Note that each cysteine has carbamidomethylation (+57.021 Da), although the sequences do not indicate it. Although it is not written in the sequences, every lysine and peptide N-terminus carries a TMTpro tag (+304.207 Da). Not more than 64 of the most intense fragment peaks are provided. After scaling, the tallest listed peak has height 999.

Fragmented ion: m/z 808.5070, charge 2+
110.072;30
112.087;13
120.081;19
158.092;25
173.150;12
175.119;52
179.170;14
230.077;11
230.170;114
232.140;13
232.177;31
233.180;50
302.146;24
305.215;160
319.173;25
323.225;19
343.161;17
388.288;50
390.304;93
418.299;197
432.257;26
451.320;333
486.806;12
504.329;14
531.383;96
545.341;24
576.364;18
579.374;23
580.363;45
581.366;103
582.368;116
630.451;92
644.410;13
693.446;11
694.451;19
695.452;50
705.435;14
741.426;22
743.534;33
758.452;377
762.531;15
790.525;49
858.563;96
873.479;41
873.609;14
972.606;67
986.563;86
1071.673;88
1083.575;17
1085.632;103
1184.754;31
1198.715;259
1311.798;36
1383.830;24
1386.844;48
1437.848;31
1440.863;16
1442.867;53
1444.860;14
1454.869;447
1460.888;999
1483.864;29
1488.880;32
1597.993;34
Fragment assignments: 112.087 Imm-R-17, 158.092 y1-17, 175.119 y1, 232.140 y2, 302.146 y3-17, 305.215 whole tag, 319.173 y3, 343.161 internal LDN, 390.304 a1, 418.299 b1, 432.257 y4, 531.383 b2, 545.341 y5, 630.451 b3, 644.410 y6, 741.426 y7-17, 743.534 b4, 758.452 y7, 858.563 b5, 873.479 y8, 972.606 b6, 986.563 y9, 1071.673 b7, 1085.632 y10, 1184.754 b8, 1198.715 y11
Putative IDs:
1. ILVLDNVLLSGR, 0.99
Precursor mass error: +0.1 ppm | Matched intensity: 41% | Backbone bonds with an ion: 11 of 11 | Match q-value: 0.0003 | Protein match: Catechol O-methyltransferase domain-containing protein 1 (COMTD1, A0A9F5IXK3) | Residues: 192-203 | Organism: Python bivittatus | Order not fixed by the main ion series: none

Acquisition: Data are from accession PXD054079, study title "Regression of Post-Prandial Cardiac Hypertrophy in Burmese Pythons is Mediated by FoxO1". Organism: Python bivittatus. Experimental condition: material: heart ventricle tissue; mixed: pooled feeding timepoints (TMT multiplex). The digesting enzyme was trypsin. Recorded on Q Exactive HF-X. These are deconvoluted peaks, so an ion of higher charge, the precursor included, can appear at its 1+ m/z.